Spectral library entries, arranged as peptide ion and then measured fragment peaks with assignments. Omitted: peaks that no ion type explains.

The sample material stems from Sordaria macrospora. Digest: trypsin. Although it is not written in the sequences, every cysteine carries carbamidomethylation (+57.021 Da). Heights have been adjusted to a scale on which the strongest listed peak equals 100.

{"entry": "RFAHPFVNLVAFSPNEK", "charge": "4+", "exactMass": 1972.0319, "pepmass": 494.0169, "ms2": {"147.113": [1, "y(1)"],"191.119": [3, "internal FA-CO"],"207.114": [2, "internal FS-CO"],"212.104": [3, "internal PN"],"219.114": [2, "internal FA"],"235.108": [2, "internal FS"],"258.145": [1, "y(2)-H2O"],"276.156": [2, "y(2)"],"341.145": [5, "internal PNE"],"344.197": [1, "internal PFV"],"373.172": [1, "y(3)-NH3"],"390.199": [3, "y(3)"],"428.176": [2, "internal SPNE"],"458.238": [7, "internal PFVN"],"470.225": [3, "y(4)-NH3"],"484.280": [2, "a(4)"],"487.251": [25, "y(4)"],"512.274": [27, "b(4)"],"556.272": [2, "y(5)-H2O"],"571.321": [4, "internal PFVNL"],"574.284": [16, "y(5)"],"609.327": [2, "b(5)"],"721.350": [12, "y(6)"],"728.401": [24, "a(6)"],"756.395": [22, "b(6)"],"792.390": [31, "y(7)"],"827.468": [7, "a(7)"],"855.458": [21, "b(7)"],"941.514": [10, "a(8)"],"969.506": [100, "b(8)"],"1054.595": [10, "a(9)"],"1082.591": [42, "b(9)"],"1181.652": [3, "b(10)"]}}
Posterior probability: 99%